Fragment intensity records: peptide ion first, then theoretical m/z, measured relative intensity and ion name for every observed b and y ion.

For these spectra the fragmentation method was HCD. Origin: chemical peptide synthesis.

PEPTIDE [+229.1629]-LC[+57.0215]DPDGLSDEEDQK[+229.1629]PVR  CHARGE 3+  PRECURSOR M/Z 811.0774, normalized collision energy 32
175.119	17	y1+
343.254	15	b1+
364.753	4	y4++
371.240	14	y3+
428.782	72	y5++
486.295	13	y6++
503.285	7	b2+
550.817	13	y7++
615.338	49	y8++
618.312	100	b3+
672.852	4	y9++
716.367	7	y10++
728.498	2	y4+
772.910	2	y11++
801.420	69	y12++
830.392	30	b5+
856.557	8	y5+
858.934	3	y13++
887.413	12	b6+
907.460	89	y14++
964.974	3	y15++
971.584	3	y6+
1000.497	5	b7+
1030.996	9	b14++
1044.989	7	y16++
1087.529	2	b8+
1100.626	2	y7+
1129.057	8	b16++
1202.556	10	b9+
1229.669	3	y8+
1331.599	2	b10+
1344.696	2	y9+
1431.728	3	y10+
1460.641	1	b11+
1575.668	6	b12+
1601.833	1	y12+

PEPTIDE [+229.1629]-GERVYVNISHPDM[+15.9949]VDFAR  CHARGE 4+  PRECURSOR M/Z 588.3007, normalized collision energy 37
175.119	41	y1+
246.156	5	y2+
286.671	8	b3++
336.206	1	b4++
393.224	52	y3+
416.234	6	b2+
417.737	5	b5++
462.256	6	b10+++
467.271	10	b6++
483.721	32	y8++
508.251	32	y4+
524.293	74	b7++
532.949	30	b12+++
580.835	39	b8++
581.961	4	b13+++
607.320	34	y5+
624.351	100	b9++
653.326	5	b15+++
671.404	6	b4+
692.880	30	b10++
754.355	13	y6+
869.382	19	y7+
933.536	3	b6+
966.435	17	y8+
1047.578	16	b7+
1160.662	6	b8+
1247.695	29	b9+

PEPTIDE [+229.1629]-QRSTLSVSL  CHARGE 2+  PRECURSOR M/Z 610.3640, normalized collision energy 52
132.102	100	y1+
219.134	62	y2+
351.708	32	b4++
358.229	80	b1+
408.250	16	b5++
451.766	14	b6++
514.330	18	b2+
702.410	18	b4+
815.494	11	b5+
902.526	7	b6+

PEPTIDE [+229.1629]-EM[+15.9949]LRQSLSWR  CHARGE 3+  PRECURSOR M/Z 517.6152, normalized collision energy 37
175.119	100	y1+
281.161	2	y4++
359.213	37	b1+
361.198	19	y2+
388.220	9	b4++
448.230	56	y3+
452.250	5	b5++
466.757	10	y7++
495.766	11	b6++
506.248	22	b2+
523.299	24	y8++
552.308	16	b7++
561.314	42	y4+
595.824	31	b8++
596.816	8	y9++
619.332	9	b3+
648.346	71	y5+
688.863	10	b9++
776.405	63	y6+
1190.640	2	b8+

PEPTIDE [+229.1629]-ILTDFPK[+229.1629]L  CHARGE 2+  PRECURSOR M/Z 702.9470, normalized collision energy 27
343.254	56	b1+
456.338	31	b2+
489.360	2	y2+
557.386	13	b3+
586.413	34	y3+
637.400	29	b7++
672.413	100	b4+
733.481	96	y4+
819.481	16	b5+
848.508	8	y5+
949.556	14	y6+
1062.640	22	y7+

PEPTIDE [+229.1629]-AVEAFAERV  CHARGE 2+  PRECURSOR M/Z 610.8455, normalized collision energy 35
118.086	14	y1+
274.187	71	y2+
301.207	100	b1+
400.276	43	b2+
529.318	86	b3+
552.306	100	b8++
600.355	100	b4+
692.373	71	y6+
747.424	86	b5+
818.461	86	b6+
821.415	43	y7+
920.484	57	y8+
947.504	71	b7+

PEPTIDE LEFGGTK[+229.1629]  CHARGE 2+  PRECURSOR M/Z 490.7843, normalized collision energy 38
243.134	58	b2+
369.721	2	y5++
376.276	35	y1+
477.323	20	y2+
534.345	44	y3+
591.366	100	y4+
738.435	55	y5+
867.477	3	y6+

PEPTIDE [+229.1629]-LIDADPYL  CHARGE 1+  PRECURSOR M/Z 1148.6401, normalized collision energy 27
343.254	7	b1+
392.218	3	y3+
456.338	9	b2+
571.365	20	b3+
642.402	9	b4+
757.429	100	b5+
854.482	2	b6+
1017.545	6	b7+

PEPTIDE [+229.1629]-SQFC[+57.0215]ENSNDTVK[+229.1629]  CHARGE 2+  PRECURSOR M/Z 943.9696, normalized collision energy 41
317.202	53	b1+
376.276	100	y1+
445.261	69	b2+
475.344	25	y2+
576.392	49	y3+
592.329	37	b3+
691.419	12	y4+
752.360	22	b4+
805.462	9	y5+
881.402	23	b5+
892.494	8	y6+
995.445	20	b6+
1006.537	8	y7+
1082.477	7	b7+
1196.520	8	b8+
1311.547	19	b9+

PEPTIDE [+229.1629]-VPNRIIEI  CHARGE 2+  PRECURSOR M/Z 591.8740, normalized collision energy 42
132.102	4	y1+
261.145	3	y2+
329.239	100	b1+
348.721	37	b4++
374.229	3	y3+
405.263	8	b5++
426.291	2	b2+
461.805	8	b6++
526.327	10	b7++
540.334	9	b3+
643.414	3	y5+
696.435	3	b4+
757.457	2	y6+
854.509	41	y7+

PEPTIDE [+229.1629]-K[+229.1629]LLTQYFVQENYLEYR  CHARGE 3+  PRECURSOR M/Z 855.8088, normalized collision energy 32
175.119	11	y1+
294.218	5	b1++
338.182	30	y2+
350.760	12	b2++
407.302	30	b3++
457.826	23	b4++
467.225	8	y3+
521.855	78	b5++
557.762	2	y8++
580.309	9	y4+
587.428	4	b1+
603.387	100	b6++
607.296	1	y9++
676.921	96	b7++
700.512	3	b2+
726.455	51	b8++
743.372	9	y5+
790.484	26	b9++
813.596	7	b3+
855.006	28	b10++
857.415	22	y6+
912.027	18	b11++
914.644	6	b4+
986.458	28	y7+
993.559	11	b12++
1042.703	9	b5+
1050.101	4	b13++
1114.516	46	y8+
1196.154	4	b15++
1213.585	35	y9+
1352.834	7	b7+
1360.653	23	y10+
1451.903	4	b8+
1523.717	13	y11+
1651.775	3	y12+
1752.823	4	y13+

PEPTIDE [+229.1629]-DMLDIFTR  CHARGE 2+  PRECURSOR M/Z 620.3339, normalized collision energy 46
175.119	42	y1+
276.167	8	y2+
345.197	38	b1+
423.235	7	y3+
448.239	11	y7++
476.238	27	b2+
536.319	40	y4+
589.322	14	b3+
651.346	3	y5+
704.349	100	b4+
764.430	2	y6+
817.433	6	b5+
895.471	9	y7+

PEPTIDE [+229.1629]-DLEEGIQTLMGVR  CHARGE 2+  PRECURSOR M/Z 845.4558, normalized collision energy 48
175.119	57	y1+
274.187	5	y2+
331.209	11	y3+
345.197	100	b1+
458.281	27	b2+
462.249	9	y4+
575.333	7	y5+
587.324	35	b3+
676.381	5	y6+
716.366	24	b4+
773.388	65	b5+
804.440	4	y7+
886.472	19	b6+
917.524	2	y8+
974.545	7	y9+
1014.531	6	b7+
1103.588	3	y10+
1115.578	2	b8+
1232.630	2	y11+
1345.714	4	y12+